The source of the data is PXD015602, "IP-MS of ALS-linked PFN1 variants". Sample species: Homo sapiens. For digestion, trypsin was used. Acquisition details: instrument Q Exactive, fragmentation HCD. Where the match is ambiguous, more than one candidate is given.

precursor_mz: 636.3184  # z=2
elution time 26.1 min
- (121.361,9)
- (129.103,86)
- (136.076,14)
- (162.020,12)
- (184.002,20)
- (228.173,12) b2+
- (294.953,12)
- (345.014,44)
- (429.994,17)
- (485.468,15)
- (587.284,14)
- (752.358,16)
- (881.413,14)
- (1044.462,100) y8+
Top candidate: KVASRHC[Carbamidomethyl]EER, probability 60%
Measured neutral mass: 1270.622 Da